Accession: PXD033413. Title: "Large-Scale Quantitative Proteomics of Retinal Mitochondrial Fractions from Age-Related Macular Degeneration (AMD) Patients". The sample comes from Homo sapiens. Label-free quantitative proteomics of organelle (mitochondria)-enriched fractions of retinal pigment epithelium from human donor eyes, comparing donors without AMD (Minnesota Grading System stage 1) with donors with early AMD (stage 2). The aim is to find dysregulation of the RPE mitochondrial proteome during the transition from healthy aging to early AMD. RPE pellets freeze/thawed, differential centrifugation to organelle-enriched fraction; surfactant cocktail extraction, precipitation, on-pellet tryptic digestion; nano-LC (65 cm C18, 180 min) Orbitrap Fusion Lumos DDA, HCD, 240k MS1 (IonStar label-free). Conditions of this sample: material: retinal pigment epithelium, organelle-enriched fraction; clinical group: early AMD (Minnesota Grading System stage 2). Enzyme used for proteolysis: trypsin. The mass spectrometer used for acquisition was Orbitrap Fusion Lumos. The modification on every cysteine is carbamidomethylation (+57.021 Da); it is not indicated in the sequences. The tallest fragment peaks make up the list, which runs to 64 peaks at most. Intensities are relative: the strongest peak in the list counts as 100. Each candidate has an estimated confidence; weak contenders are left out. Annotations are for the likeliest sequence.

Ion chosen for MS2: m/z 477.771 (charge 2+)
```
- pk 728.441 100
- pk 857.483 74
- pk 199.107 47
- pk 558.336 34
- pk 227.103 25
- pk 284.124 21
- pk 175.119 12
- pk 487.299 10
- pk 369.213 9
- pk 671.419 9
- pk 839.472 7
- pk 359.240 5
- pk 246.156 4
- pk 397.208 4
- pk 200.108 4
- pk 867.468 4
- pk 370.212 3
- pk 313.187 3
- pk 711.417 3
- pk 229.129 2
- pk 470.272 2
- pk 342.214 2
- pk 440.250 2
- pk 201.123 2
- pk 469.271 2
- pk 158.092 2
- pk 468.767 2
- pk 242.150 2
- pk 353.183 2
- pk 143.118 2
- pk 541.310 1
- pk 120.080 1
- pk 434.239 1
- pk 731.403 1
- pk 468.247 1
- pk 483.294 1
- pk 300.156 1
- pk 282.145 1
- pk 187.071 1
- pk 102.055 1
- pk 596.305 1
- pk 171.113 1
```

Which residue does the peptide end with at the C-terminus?
It is arginine (R).

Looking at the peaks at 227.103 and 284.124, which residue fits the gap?
The gap amounts to 57.021; the matching residue is glycine (G) at residue mass 57.021.

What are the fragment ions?
y1 +R = 175.119; y2 +A = 246.156; y3 +L = 359.240; y4 +Q = 487.299; y5 +A = 558.336; y6 +L = 671.419; y7 +G = 728.441; y8 +E = 857.483; b2 +PE = 227.103; b3 +G = 284.124; b4 +L = 397.208; b5 +A = 468.247; b6 +Q = 596.305; y1-NH3 = 158.092; y2-NH3 = 229.129; y3-NH3 = 342.214; y4-NH3 = 470.272; y5-NH3 = 541.310; y7-NH3 = 711.417; y8-H2O = 839.472; a2 = 199.107; a4 = 369.213; a5 = 440.250; p-H2O^2 = 468.767; int(GL-CO) = 143.118; int(GL) = 171.113; int(EG) = 187.071; int(QL) = 242.150; int(EGL-H2O) = 282.145; int(EGL) = 300.156; int(LAQ) = 313.187; int(GLAQ) = 370.212; E immonium = 102.055; p-H2O^2 isotope = 469.271

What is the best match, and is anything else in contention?
PEGLAQLAR
Conf.: firm, 99%

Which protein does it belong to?
V-type proton ATPase subunit d 1 (ATP6V0D1, P61421), residues 249 to 257.